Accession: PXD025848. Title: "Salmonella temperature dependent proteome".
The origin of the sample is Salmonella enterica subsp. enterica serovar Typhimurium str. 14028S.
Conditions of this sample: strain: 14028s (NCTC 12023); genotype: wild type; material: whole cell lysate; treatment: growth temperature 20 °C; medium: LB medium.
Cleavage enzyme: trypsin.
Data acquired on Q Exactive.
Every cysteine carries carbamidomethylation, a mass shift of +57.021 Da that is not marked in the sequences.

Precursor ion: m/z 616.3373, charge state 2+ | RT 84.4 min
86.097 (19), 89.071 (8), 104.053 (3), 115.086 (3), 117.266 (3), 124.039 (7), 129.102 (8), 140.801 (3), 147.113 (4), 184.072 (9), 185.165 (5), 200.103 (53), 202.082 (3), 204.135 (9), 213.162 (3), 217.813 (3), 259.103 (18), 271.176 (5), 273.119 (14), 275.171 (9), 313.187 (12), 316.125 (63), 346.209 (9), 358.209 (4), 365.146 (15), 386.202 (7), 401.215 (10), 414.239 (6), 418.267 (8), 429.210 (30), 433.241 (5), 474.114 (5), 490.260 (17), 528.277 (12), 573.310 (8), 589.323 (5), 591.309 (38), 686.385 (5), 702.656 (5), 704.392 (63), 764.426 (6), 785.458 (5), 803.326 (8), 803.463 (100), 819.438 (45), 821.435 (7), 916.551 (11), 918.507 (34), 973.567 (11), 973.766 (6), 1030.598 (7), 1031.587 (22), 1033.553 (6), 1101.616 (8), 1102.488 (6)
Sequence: QQATVINTTQK (confidence 90%)
Precursor mass error: +2.6 ppm; Bond coverage: 5 of 10; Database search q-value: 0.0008; Residues the ladder does not order: Q1-T4, N7-T9
Labelled peaks: 86.097 [imm. L/I]; 129.102 [y1-H2O]; 147.113 [y1]; 275.171 [y2]; 358.209 [y3-H2O]; 401.215 [a4]; 429.210 [b4]; 528.277 [b5]; 591.309 [y5]; 686.385 [y6-H2O]; 704.392 [y6]; 785.458 [y7-H2O]; 803.463 [y7]